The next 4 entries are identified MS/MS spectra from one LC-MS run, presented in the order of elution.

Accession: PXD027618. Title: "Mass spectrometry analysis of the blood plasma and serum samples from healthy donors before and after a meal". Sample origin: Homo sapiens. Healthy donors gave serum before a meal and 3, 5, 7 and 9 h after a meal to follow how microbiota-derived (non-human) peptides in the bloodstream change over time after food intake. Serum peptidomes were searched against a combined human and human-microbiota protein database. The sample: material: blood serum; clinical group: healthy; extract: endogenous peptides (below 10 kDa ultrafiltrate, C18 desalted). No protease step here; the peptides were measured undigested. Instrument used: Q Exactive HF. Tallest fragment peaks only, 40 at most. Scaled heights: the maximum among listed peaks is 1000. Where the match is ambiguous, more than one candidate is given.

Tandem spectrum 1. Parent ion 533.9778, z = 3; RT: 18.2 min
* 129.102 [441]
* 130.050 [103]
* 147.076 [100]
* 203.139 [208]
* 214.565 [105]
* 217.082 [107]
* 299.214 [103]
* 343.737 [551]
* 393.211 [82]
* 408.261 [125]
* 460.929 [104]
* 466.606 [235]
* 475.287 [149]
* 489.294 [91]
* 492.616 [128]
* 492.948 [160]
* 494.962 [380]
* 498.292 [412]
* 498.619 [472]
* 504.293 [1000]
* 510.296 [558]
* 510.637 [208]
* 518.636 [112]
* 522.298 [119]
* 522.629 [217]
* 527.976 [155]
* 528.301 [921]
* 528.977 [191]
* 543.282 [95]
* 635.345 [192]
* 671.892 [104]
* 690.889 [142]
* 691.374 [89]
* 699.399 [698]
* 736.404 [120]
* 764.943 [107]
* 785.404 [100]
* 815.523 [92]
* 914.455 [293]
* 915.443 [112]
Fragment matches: 528.301 [parent-NH3(3+)], 699.399 [b11(2+)], 343.737 [y6(2+)], 914.455 [b7], 203.139 [y2], 635.345 [b10(2+)], 527.976 [parent-H2O(3+)], 690.889 [b11-NH3(2+)], 408.261 [y7(2+)], 736.404 [y12(2+)], 671.892 [y11(2+)], 785.404 [b6], 543.282 [b4], 815.523 [y7], 393.211 [b6(2+)]
Peptide: KERELEEARKKLA
Estimated confidence: firm
Theoretical neutral mass: 1598.9104 Da

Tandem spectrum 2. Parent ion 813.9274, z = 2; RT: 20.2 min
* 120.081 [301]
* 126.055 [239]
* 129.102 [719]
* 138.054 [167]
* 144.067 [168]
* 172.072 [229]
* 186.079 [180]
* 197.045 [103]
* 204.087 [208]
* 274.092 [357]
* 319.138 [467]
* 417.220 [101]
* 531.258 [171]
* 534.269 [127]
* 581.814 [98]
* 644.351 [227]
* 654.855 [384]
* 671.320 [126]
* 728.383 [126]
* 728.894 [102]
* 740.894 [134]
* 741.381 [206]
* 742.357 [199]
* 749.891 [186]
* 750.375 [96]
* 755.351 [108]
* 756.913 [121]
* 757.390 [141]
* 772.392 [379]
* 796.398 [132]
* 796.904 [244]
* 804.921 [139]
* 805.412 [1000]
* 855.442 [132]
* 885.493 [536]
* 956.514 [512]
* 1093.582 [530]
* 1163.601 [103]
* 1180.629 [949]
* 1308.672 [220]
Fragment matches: 805.412 [parent-NH3(2+)], 1180.629 [y10], 885.493 [y7], 1093.582 [y9], 956.514 [y8], 319.138 [b3], 654.855 [y11(2+)], 772.392 [y6], 120.081 [immonium F], 172.072 [b2], 644.351 [y5], 742.357 [b7], 531.258 [y4], 804.921 [parent-H2O(2+)], 740.894 [b13(2+)], 855.442 [b8], 534.269 [b5], 728.383 [y12(2+)], 671.320 [b6], 756.913 [y13(2+)], 1163.601 [y10-NH3], 417.220 [y3], 581.814 [y10-H2O(2+)]
Peptide: NGFKSHALQLNNRQ
Estimated confidence: firm
Theoretical neutral mass: 1625.8386 Da

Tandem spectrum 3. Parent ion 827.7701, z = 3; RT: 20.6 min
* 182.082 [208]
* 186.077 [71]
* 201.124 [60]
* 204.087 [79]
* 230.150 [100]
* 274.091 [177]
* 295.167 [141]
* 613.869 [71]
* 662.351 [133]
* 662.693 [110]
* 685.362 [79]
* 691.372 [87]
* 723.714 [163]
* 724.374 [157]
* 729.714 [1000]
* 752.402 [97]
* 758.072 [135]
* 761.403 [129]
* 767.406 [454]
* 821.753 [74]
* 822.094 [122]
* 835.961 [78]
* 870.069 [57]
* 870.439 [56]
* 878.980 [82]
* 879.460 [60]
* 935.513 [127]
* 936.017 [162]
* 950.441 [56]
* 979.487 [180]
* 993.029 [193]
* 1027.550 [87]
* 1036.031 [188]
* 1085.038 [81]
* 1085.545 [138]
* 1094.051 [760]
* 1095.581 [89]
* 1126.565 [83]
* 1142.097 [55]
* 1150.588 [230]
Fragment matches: 1094.051 [b20(2+)], 1150.588 [b21(2+)], 182.082 [y1], 993.029 [b18(2+)], 936.017 [b17(2+) 13C], 295.167 [y2], 1085.545 [b20-NH3(2+)], 935.513 [b17(2+)], 822.094 [parent-NH3(3+)], 230.150 [b2], 1027.550 [b19-H2O(2+)], 1126.565 [y20(2+)], 878.980 [b16(2+)], 1085.038 [b20-H2O(2+)], 821.753 [parent-H2O(3+)], 613.869 [b11(2+)], 1142.097 [b21-NH3(2+)]
Peptide: TKGQTKRNLAKGKEESLDSDLY
Estimated confidence: good
Theoretical neutral mass: 2480.2871 Da

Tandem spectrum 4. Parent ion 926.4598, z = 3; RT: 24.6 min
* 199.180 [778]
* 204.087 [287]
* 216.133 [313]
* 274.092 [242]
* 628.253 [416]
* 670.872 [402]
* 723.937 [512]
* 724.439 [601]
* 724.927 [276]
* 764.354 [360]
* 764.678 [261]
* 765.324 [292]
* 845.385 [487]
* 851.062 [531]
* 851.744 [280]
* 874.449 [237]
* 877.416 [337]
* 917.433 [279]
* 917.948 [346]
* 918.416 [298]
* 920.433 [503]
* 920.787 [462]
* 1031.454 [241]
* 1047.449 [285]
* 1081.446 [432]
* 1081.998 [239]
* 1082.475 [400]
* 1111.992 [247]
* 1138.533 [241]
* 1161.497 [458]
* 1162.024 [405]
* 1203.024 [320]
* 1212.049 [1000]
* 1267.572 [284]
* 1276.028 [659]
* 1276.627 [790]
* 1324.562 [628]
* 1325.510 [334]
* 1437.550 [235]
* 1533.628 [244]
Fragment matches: 1212.049 [y21(2+)], 199.180 [a2], 851.062 [y22(3+)], 920.787 [parent-NH3(3+)], 1081.446 [y9], 628.253 [y5], 670.872 [b12(2+)], 1267.572 [y22-NH3(2+)], 1111.992 [y19(2+)]
Peptide: LIKTVETRDGQVINETSQHHDDLE
Estimated confidence: good
Theoretical neutral mass: 2776.3628 Da